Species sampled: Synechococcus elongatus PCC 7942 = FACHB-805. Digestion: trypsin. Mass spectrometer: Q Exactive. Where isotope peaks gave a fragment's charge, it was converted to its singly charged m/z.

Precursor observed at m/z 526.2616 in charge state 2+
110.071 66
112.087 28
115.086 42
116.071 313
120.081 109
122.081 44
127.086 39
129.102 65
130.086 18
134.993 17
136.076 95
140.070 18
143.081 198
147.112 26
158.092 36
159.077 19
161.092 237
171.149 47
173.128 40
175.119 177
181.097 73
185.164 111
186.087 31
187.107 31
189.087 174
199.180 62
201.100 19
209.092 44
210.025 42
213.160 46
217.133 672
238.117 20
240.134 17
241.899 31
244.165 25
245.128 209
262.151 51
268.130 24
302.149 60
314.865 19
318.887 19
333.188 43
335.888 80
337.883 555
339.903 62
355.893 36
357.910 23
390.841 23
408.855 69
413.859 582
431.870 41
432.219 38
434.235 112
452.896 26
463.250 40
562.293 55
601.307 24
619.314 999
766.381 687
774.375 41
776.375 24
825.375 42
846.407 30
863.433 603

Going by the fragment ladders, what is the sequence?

Neutral mass 1050.509 Da (precursor m/z 526.2616, 2+).

Here is the y series, read from the C-terminus and starting from water plus a proton (19.018):
y1 175.119: +156.101 = R
y2 262.151: +87.032 = S
y3 333.188: +71.037 = A
y4 434.235: +101.047 = T
y5 562.293: +128.058 = Q
y6 619.314: +57.021 = G
y7 766.381: +147.067 = F
y8 863.433: +97.052 = P
The last y ion falls 188.08 short of MH+, which corresponds to perhaps S + T (order unknown)

So far the sequence reads [gap 188.08]PFGQTASR, with masses in place of the unread parts.

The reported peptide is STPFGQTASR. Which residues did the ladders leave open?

188.08: ST, 188.080 by calculation
Total: 1050.509 Da calculated, 1050.509 Da from the precursor.

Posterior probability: 0.99
Fragment annotation:
619.31  y_6
766.38  y_7
217.13  int. PF-CO
863.43  y_8
161.09  a_2
245.13  int. PF
175.12  y_1
189.09  b_2
434.24  y_4
120.08  imm(F)
302.15  int. PFG
562.29  y_5
262.15  y_2
333.19  y_3
432.22  y_8++
158.09  y_1-NH3
186.09  int. GQ
846.41  y_8-NH3
112.09  imm(R-NH3)
268.13  b_3-H2O
601.31  y_6-H2O
159.08  int. AS